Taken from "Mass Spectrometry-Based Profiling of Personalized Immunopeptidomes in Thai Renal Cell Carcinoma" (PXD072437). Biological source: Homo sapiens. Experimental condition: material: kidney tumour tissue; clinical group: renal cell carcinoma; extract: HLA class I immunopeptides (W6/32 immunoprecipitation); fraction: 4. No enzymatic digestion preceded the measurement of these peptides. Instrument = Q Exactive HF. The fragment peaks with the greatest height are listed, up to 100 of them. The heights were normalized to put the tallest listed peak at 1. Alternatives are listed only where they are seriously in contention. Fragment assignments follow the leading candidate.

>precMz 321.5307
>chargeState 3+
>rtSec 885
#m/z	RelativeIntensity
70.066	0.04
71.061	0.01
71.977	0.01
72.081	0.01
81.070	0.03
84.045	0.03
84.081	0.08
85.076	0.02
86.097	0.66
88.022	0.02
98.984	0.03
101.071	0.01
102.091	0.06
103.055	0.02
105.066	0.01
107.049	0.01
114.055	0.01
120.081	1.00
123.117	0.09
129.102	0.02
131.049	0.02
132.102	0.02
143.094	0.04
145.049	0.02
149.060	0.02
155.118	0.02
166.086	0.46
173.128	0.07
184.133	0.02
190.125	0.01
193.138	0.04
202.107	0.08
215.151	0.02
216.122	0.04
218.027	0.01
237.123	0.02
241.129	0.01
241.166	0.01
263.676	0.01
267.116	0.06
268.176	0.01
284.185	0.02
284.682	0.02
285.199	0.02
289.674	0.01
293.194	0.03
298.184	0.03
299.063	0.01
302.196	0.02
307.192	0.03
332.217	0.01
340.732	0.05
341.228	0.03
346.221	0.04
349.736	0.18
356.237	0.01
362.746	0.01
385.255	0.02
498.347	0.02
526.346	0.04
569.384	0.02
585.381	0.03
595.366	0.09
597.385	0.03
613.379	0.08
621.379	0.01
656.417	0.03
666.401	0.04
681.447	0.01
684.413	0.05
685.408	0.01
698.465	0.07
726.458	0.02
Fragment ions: 84.081 is imm. K-NH3, 86.097 is imm. L/I, 120.081 is imm. F, 166.086 is y1+, 237.123 is y2+, 263.676 is b5++, 268.176 is b2-NH3+, 285.199 is b2+, 298.184 is b6-H2O++, 307.192 is b6++, 498.347 is a5+, 526.346 is b5+, 585.381 is a6+, 595.366 is b6-H2O+, 613.379 is b6+, 698.465 is a7+, 726.458 is b7+
Interpretation: KRLGASLAF
Probability: 98%
Chemical formula: C44H75N13O11; Calculated mass: 961.5709 Da; Precursor error: -0.7 ppm; Matched intensity: 62%; Cleavages seen: 5 of 8; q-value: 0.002; Source protein: DNA-dependent protein kinase catalytic subunit (PRKDC, P78527); Protein's organism: Homo sapiens; Measured neutral mass: 961.570 Da; Order taken from the database: K1-R2, L3-A5